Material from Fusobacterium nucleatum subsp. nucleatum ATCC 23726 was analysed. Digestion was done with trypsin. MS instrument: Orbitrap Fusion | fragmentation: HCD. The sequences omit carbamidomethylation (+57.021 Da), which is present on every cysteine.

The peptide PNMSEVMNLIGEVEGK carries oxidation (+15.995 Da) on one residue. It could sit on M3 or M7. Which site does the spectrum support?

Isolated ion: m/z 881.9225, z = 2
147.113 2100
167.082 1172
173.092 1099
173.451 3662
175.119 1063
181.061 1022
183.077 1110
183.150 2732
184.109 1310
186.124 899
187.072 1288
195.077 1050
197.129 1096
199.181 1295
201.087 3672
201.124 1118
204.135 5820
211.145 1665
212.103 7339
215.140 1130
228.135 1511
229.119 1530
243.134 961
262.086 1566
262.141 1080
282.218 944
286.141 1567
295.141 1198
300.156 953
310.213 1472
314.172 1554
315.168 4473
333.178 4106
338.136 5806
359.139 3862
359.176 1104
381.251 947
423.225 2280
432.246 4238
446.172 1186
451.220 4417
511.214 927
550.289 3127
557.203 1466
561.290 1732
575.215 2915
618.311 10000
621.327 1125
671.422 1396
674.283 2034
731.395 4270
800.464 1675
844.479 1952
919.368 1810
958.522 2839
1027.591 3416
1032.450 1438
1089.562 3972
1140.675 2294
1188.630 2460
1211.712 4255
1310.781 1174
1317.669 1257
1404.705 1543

Localization to M3 is in line with b3 at 359.139, b5 at 575.215 and y10 at 1089.562; localization to M7 is not. The site of modification is M3; the peptide is PNM[+15.9949]SEVMNLIGEVEGK.

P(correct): 0.99
What each peak is:
147.113,y1
184.109,a2
186.124,y2-H2O
187.072,int(GE)
195.077,b2-NH3
201.124,int(EV-CO)
204.135,y2
212.103,b2
228.135,int(NL)
229.119,int(EV)
262.086,int(NM[+15.9949])
286.141,int(GEV)
295.141,b3-CH4SO
300.156,int(IGE)
315.168,y3-H2O
333.178,y3
359.139,b3
359.176,int(MNL)
432.246,y4
446.172,b4
511.214,b5-CH4SO
557.203,b5-H2O
561.290,y5
575.215,b5
618.311,y6
674.283,b6
731.395,y7
844.479,y8
919.368,b8
958.522,y9
1032.450,b9
1089.562,y10
1188.630,y11
1317.669,y12
1404.705,y13